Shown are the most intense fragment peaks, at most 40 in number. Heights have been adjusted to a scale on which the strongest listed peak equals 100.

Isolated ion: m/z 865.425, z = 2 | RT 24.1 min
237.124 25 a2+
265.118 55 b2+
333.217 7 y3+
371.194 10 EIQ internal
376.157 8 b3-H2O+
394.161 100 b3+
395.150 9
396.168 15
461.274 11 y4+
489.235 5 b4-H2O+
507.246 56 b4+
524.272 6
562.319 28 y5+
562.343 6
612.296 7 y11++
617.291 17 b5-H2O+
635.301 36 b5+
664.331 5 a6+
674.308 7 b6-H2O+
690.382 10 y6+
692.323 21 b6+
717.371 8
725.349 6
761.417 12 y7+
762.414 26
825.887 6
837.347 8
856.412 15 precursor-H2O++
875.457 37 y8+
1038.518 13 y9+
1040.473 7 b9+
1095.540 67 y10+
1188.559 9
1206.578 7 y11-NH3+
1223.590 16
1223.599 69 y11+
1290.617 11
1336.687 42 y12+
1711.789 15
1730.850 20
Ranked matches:
- TYEIQGYNAQTQVSK	firm, 99%
Modified residues: none
Matched intensity: 81%
Bond coverage: 11 of 14
Protein: LPS-assembly protein LptD (lptD, Q57E55)
Position in protein: 342-356
Observed mass: 1728.835 Da
Order not shown by the fragments: T1-Y2, V13-K15

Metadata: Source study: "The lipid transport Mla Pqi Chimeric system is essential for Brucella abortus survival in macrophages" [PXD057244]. The origin of the sample is Brucella abortus. Conditions of this sample: material: cell lysate; extract: Strep-tag affinity pull-down of MpcA (MagStrep XT beads). Proteins were proteolysed with trypsin. The measurements were made on timsTOF Pro.